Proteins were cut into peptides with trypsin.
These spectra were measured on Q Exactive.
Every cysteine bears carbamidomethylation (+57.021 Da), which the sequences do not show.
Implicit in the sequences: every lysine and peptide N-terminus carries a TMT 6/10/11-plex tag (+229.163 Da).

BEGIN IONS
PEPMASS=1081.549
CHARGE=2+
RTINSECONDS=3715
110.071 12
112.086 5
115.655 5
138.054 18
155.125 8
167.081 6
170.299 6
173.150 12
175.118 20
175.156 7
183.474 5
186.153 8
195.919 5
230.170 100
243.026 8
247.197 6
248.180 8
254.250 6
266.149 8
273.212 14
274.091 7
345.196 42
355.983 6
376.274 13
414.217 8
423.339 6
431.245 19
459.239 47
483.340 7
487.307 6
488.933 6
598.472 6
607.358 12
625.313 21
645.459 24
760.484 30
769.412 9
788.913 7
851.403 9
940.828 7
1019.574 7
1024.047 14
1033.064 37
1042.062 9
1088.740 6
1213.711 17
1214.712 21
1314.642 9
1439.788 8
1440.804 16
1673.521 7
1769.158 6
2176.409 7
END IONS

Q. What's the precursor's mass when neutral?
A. Take the m/z, subtract 1.00728, multiply what remains by 2, and you get 2161.083 Da.

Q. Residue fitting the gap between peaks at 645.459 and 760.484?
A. The difference is 115.025, which corresponds to aspartate (D), residue mass 115.027.

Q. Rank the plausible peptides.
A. DNPS(+79.97)PEPQLDDIKR
How sure: high, 99%

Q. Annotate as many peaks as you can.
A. 112.09 R-17 immonium | 175.12 y1 | 230.17 intact tag | 345.20 b1 | 431.25 a2 | 459.24 b2 | 607.36 y8^2 | 625.31 b4-98 | 645.46 y3 | 760.48 y4 | 851.40 b6-98 | 1213.71 y8 | 1214.71 y8 13C | 1439.79 y10

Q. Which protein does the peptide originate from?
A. ELL-associated factor 1 (EAF1, Q96JC9), residues 162 to 175.

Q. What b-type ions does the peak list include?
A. b1 and b2.

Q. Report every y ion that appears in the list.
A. y1, y3, y4, y8 and y10.

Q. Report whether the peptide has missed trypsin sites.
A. 1, namely after K13.